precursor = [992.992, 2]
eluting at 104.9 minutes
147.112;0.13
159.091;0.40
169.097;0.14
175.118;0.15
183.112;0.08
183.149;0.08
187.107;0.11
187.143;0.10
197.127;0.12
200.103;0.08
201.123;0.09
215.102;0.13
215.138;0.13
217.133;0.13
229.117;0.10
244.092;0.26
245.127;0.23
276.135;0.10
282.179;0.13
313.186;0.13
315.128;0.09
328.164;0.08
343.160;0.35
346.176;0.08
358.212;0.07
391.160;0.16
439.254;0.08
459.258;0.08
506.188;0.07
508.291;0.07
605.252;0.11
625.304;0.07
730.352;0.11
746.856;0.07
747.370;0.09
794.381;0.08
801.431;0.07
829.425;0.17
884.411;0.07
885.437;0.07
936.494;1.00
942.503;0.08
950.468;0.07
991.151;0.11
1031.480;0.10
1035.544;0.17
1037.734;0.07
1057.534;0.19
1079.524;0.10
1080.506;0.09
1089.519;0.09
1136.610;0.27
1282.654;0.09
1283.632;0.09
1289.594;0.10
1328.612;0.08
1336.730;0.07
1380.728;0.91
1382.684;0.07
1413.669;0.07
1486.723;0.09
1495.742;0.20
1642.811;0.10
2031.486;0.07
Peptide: VDQFDPFTVPTISFICR (confident, 99%)
Calculated monoisotopic mass: 1983.9764 Da; Explained intensity: 43%; Backbone bonds with an ion: 8 of 16; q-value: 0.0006; Protein: DNA primase small subunit (PRIM1, P49642); Taxon: Homo sapiens
Labelled peaks: 175.118 y(1), 187.107 a(2), 215.102 b(2), 328.164 internal-PFT-H2O, 343.160 b(3), 346.176 internal-PFT, 391.160 internal-DQF, 506.188 internal-DQFD, 605.252 b(5), 625.304 y(5), 936.494 y(8), 1031.480 b(9)-H2O, 1136.610 y(10), 1380.728 y(12), 1495.742 y(13), 1642.811 y(14)

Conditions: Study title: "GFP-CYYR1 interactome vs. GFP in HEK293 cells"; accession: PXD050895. The sample under study is from Homo sapiens. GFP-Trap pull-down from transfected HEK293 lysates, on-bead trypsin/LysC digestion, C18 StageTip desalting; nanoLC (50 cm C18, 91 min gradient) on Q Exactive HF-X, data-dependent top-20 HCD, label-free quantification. Sample conditions: strain: HEK293; material: cell lysate; extract: GFP-Trap affinity pull-down. The peptides come from proteins digested with trypsin. Acquisition: HCD on Q Exactive HF-X.